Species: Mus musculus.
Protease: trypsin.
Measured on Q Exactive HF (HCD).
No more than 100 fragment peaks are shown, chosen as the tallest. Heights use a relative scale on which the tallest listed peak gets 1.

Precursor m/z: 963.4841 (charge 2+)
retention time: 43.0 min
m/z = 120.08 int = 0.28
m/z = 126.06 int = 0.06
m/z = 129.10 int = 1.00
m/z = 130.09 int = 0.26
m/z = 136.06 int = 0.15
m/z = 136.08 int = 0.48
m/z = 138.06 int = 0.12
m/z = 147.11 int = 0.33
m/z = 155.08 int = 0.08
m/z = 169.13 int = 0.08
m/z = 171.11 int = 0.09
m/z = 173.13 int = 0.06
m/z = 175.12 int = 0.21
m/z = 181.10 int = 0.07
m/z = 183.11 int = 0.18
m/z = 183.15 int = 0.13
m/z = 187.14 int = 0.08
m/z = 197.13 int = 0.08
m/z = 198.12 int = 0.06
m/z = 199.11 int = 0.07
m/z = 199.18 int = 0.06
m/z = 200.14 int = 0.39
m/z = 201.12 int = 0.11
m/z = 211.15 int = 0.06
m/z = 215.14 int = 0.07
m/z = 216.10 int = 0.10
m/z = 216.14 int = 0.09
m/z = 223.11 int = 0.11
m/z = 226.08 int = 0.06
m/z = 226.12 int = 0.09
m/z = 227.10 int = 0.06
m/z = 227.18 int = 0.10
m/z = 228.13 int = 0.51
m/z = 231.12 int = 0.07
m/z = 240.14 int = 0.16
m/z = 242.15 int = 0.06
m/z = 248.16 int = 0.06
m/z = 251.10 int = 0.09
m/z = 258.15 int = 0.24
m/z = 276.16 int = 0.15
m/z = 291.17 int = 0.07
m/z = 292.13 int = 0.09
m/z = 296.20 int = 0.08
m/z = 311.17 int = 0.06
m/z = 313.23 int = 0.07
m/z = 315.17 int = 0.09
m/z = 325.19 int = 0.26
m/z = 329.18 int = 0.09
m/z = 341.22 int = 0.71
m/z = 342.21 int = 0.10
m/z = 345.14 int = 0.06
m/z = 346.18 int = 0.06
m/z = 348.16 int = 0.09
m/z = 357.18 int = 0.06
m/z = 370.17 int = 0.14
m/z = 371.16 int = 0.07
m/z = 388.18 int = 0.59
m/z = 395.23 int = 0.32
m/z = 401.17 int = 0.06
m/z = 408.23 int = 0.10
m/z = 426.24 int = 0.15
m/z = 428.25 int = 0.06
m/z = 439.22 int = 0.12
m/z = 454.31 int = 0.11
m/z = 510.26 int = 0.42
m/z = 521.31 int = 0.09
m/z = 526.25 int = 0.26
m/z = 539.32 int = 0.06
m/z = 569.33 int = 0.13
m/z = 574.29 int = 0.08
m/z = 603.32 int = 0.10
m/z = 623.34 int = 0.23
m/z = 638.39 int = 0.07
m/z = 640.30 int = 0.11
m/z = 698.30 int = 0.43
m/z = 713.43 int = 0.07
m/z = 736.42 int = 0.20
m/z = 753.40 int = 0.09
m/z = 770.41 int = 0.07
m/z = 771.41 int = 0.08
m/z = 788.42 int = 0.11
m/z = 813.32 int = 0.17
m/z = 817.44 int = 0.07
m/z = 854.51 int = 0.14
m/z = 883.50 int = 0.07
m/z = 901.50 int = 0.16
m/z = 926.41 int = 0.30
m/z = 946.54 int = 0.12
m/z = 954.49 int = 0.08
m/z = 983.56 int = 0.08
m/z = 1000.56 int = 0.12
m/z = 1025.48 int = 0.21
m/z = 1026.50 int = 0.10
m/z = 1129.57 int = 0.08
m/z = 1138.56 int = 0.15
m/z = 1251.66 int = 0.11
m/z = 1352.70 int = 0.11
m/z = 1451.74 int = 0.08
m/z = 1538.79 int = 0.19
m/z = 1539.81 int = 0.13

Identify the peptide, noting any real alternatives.
KSGN(deam)SVTLLVLDGDSYEK
How sure: 90%

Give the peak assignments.
129.10 (y1-H2O) | 130.09 (y1-NH3) | 136.08 (immonium Y) | 147.11 (y1) | 198.12 (b2-H2O) | 199.11 (b2-NH3) | 216.14 (b2) | 258.15 (y2-H2O) | 276.16 (y2) | 370.17 (b4-H2O) | 371.16 (b4-NH3) | 388.18 (b4) | 401.17 (int. LDGD) | 439.22 (y3) | 526.25 (y4) | 574.29 (b6) | 698.30 (y6) | 770.41 (b8-H2O) | 788.42 (b8) | 813.32 (y7) | 883.50 (b9-H2O) | 901.50 (b9) | 926.41 (y8) | 954.49 (prec-H2O 2+) | 983.56 (b10-NH3) | 1000.56 (b10) | 1025.48 (y9) | 1138.56 (y10) | 1251.66 (y11) | 1352.70 (y12) | 1451.74 (y13) | 1538.79 (y14)

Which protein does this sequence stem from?
Na(+)/H(+) exchange regulatory cofactor NHE-RF3 (Pdzk1, Q9JIL4), residues 77 to 94.

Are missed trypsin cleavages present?
The count is 1, after K1.

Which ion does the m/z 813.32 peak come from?
The m/z 813.32 peak is y7, meaning the last 7 residues (DGDSYEK), charge 1+.

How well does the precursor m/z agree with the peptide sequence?
Theory gives m/z 963.4888; the error is then -4.8 ppm.